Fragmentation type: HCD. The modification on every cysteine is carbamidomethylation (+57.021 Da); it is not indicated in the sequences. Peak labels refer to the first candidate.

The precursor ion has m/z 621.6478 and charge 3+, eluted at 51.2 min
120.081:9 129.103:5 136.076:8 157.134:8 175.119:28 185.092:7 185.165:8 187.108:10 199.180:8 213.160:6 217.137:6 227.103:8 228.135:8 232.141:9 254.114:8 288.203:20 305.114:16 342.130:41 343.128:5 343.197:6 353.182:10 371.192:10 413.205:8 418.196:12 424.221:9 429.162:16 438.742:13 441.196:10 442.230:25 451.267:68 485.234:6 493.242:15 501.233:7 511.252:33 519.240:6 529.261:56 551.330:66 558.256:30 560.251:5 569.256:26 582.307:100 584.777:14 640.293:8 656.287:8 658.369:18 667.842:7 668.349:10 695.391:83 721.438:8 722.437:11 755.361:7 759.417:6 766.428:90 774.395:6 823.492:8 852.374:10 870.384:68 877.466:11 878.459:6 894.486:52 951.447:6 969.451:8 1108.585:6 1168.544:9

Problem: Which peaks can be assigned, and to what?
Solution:
y4	582.307
y6	766.428
y5	695.391
b9	870.384
y3	451.267
b6	529.261
y7	894.486
PED internal	342.130
b6-H2O	511.252
y1	175.119
PEDVQ internal	569.256
b5	442.230
y2	288.203
SPED internal	429.162
y7-NH3	877.466
b4-H2O	353.182
PEDV internal	441.196
b4	371.192
SV internal	187.108
b9-H2O	852.374
y11²⁺ 13C	668.349
b5-H2O	424.221
b12	1168.544
VQ internal	228.135
PE internal	227.103
b10	969.451
b3-H2O	254.114
PEDVQA internal	640.293
Imm-Y	136.076
b2	185.092
b8	755.361
y11²⁺	667.842
b10-H2O	951.447
y9	1108.585
a4	343.197

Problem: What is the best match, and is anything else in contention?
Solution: PSSVASPEDVQALMYLR [confident]

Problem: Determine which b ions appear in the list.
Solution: b2, b4, b5, b6, b8, b9, b10 and b12.